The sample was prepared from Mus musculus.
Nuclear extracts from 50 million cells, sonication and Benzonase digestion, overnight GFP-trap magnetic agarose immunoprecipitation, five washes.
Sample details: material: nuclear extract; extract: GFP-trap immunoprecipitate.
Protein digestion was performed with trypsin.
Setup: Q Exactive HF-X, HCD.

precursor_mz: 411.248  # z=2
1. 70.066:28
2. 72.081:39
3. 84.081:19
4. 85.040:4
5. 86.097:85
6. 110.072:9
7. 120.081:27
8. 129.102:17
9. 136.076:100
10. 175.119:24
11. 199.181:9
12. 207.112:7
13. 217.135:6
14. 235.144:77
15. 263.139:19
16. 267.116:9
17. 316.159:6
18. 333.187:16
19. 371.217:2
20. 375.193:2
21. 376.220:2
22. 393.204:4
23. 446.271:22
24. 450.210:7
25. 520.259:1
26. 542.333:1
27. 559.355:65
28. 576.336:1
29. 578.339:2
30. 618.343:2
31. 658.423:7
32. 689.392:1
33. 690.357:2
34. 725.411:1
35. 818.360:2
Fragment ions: y1 (175.119); y3 (333.187); y4 (446.271); y5 (559.355); y6 (658.423); b2 (263.139); b3 (376.220); b5 (576.336); y3-NH3 (316.159); y5-NH3 (542.333); a2 (235.144); imm(V) (72.081); imm(L/I) (86.097); imm(Y) (136.076)
Peptide call: YVLLSAR
Est. probability: 0.99
PTMs: none
Chemical formula: C38H64N10O10
Monoisotopic mass: 820.4807 Da
Share of listed intensity explained: 74%
Cleavages seen: 6 of 6
Neutral mass: 820.481 Da
Residues whose order the peaks leave open: none